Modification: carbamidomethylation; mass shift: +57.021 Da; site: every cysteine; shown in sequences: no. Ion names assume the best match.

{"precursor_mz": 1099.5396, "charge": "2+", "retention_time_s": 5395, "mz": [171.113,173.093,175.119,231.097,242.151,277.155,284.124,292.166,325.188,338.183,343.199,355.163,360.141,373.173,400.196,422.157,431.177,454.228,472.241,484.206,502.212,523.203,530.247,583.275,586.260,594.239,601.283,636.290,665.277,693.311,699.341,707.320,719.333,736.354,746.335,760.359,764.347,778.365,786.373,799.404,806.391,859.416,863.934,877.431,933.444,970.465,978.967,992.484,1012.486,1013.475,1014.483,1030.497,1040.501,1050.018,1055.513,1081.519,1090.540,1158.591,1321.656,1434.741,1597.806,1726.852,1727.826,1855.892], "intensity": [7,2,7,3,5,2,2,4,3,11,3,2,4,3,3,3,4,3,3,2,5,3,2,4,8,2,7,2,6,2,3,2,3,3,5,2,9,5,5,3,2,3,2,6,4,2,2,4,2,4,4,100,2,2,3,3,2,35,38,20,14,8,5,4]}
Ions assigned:
m/z 171.113: b2
m/z 173.093: AT internal
m/z 175.119: y1
m/z 231.097: TE internal
m/z 242.151: b3
m/z 277.155: YL internal
m/z 292.166: YK internal
m/z 325.188: b4-H2O
m/z 343.199: b4
m/z 360.141: TEE internal
m/z 373.173: AATE internal
m/z 400.196: y4
m/z 422.157: EEY internal
m/z 431.177: ATEE internal
m/z 454.228: b5-H2O
m/z 472.241: b5
m/z 523.203: TEEY internal
m/z 583.275: b6-H2O
m/z 586.260: y6
m/z 601.283: b6
m/z 699.341: y7
m/z 736.354: a7
m/z 746.335: b7-H2O
m/z 764.347: b7
m/z 786.373: y8
m/z 799.404: y14++
m/z 859.416: b8-H2O
m/z 863.934: y15++
m/z 877.431: b8
m/z 933.444: y9
m/z 970.465: y17-NH3++
m/z 978.967: y17++
m/z 1012.486: b19++
m/z 1013.475: y10-NH3
m/z 1014.483: y18++
m/z 1030.497: y10
m/z 1040.501: b9
m/z 1050.018: y19++
m/z 1090.540: p-H2O++
m/z 1158.591: y11
m/z 1321.656: y12
m/z 1434.741: y13
m/z 1597.806: y14
m/z 1726.852: y15
m/z 1855.892: y16
Assignment: VAATEEYLYKPFSIGEN(-nh3)GAR
Confidence: 70%
Neutral mass: 2197.065 Da

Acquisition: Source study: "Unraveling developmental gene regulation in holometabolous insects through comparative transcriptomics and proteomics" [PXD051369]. The sample material stems from Bombyx mori. The proteins were cleaved with trypsin. Acquisition details: instrument Orbitrap Exploris 480, fragmentation HCD.